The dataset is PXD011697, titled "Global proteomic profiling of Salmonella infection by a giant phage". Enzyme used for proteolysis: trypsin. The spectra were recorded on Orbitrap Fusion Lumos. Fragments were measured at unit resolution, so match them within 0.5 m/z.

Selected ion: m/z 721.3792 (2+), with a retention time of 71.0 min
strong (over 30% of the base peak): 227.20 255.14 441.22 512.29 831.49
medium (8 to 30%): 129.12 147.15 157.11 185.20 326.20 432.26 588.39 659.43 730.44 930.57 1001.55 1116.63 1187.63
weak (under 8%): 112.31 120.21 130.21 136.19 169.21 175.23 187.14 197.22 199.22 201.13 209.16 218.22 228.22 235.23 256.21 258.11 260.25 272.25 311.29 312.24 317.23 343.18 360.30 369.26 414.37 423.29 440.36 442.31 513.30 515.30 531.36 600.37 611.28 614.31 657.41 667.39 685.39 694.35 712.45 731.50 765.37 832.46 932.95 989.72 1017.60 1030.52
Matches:
1) [Delta:H(2)C(2)]-DIADAVTAAGVDVAK, 0.90
Theoretical neutral mass: 1440.7460 Da
Error: -1.5 ppm
Bonds covered: 13 of 14
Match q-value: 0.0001
Precursor neutral mass: 1440.744 Da
Assignments: 147.15 [y1 +K]; 218.22 [y2 +A]; 317.23 [y3 +V]; 432.26 [y4 +D]; 531.36 [y5 +V]; 588.39 [y6 +G]; 659.43 [y7 +A]; 730.44 [y8 +A]; 831.49 [y9 +T]; 930.57 [y10 +V]; 1001.55 [y11 +A]; 1116.63 [y12 +D]; 1187.63 [y13 +A]; 255.14 [b2 +[Delta:H(2)C(2)]-DI]; 326.20 [b3 +A]; 441.22 [b4 +D]; 512.29 [b5 +A]; 611.28 [b6 +V]; 129.12 [y1-H2O]; 201.13 [y2-NH3]; 423.29 [b4-H2O]; 694.35 [b7-H2O]; 765.37 [b8-H2O]; 227.20 [a2]; 442.31 [b4 iso1]; 731.50 [y8 iso1]; 832.46 [y9 iso1]